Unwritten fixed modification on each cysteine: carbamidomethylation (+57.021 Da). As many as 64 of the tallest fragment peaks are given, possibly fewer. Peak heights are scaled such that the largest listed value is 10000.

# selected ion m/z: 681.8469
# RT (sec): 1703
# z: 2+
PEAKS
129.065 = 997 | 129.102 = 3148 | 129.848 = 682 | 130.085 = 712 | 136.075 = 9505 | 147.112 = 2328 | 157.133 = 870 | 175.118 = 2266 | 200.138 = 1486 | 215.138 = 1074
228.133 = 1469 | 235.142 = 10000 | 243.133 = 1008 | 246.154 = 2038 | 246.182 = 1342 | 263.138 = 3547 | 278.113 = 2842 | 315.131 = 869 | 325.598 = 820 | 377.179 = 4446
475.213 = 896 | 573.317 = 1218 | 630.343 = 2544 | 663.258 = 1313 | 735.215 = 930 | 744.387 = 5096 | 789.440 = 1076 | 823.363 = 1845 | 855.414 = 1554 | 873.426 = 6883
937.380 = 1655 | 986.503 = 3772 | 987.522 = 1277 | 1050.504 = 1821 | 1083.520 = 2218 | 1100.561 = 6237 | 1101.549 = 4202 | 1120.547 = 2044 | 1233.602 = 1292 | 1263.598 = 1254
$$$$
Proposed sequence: VYNLENGPTEVK
Reliability: confident
Lower-ranked matches: none close
PTMs: none
Calculated mass: 1361.6827 Da
Mass error: -2.5 ppm
Bonds covered: 9 of 11
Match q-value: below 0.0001
Protein's organism: Caenorhabditis elegans
Observed mass: 1361.679 Da
Residues whose order the peaks leave open: P8-E10
Annotated peaks:
ion	m/z
y1-H2O	129.102
y1-NH3	130.085
immonium Y	136.075
y1	147.112
int NL-CO	200.138
int LE-CO	215.138
int NL	228.133
a2	235.142
int LE	243.133
y2	246.182
b2	263.138
int YN	278.113
b3	377.179
y5	573.317
y6	630.343
y7	744.387
y8-H2O	855.414
y8	873.426
y9	986.503
y10-NH3	1083.520
y10	1100.561
y11	1263.598

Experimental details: The sample was taken from Caenorhabditis elegans. Experimental condition: material: embryos; treatment: heat stress (26 °C); extract: GFP-Trap immunoprecipitation. Proteolysis: trypsin. Note that the data were acquired on Orbitrap Exploris 480 with HCD fragmentation.